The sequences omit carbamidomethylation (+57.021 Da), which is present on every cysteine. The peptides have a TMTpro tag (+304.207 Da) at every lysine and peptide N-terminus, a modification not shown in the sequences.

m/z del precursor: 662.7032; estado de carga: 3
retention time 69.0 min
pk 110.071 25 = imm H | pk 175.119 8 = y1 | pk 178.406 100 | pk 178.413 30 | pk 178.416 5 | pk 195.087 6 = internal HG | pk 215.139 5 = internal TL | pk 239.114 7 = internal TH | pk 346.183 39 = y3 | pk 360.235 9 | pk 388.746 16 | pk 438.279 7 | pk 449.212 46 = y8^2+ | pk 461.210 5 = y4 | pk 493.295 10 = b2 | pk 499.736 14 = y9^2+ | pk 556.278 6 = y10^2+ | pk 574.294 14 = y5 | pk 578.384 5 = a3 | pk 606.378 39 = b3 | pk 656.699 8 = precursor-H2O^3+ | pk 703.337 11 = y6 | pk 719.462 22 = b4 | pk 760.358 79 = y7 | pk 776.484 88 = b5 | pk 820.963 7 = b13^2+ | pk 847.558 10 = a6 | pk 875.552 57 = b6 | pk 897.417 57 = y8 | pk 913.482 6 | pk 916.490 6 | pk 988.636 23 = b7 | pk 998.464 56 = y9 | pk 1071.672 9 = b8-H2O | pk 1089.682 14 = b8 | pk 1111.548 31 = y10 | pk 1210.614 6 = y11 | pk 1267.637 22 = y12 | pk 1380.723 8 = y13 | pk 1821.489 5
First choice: STLLGVLTHGELDNGR
Est. probability: 0.99
Close rivals: none close
PTMs: only the fixed ones | Molecular formula: C79[13C]7H145N23[15N]2O28 | Theoretical neutral mass: 1985.0866 Da | Intensity explained: 80% | Taxon: Homo sapiens | Observed mass: 1985.088 Da

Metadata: The sample was sourced from Homo sapiens. Enzymatic digestion was performed using trypsin. Instrument: Orbitrap Fusion Lumos; fragmentation: HCD.